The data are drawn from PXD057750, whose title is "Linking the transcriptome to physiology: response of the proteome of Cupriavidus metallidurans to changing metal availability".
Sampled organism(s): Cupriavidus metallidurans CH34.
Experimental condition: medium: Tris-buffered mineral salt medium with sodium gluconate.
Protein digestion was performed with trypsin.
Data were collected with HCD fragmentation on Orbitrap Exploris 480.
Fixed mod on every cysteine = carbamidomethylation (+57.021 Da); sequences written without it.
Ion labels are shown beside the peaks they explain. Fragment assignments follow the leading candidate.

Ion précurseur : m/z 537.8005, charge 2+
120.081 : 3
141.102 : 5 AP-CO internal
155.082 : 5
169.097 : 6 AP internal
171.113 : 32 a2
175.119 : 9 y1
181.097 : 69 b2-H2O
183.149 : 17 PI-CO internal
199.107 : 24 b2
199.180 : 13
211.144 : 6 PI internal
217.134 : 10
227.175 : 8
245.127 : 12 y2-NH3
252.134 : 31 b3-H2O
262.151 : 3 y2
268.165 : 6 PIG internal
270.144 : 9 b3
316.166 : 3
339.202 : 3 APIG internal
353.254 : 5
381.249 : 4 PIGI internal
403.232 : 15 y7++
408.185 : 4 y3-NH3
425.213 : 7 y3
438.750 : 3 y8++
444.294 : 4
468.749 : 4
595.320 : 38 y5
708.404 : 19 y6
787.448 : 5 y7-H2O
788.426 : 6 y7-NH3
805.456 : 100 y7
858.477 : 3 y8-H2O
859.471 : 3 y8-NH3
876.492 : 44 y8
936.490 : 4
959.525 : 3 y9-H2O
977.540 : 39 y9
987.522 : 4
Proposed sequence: PTAPIGIYSR
How sure: firm, 99%
Lower-ranked matches: n/a
Molecular formula: C49H79N13O14; Calculated mass: 1073.5869 Da; Precursor error: -0.5 ppm; Cleavages seen: 8 of 9; Protein match: Lipoprotein (Rmet_4988, Q1LDC6); Species: Cupriavidus metallidurans; Residues whose order the peaks leave open: G6-I7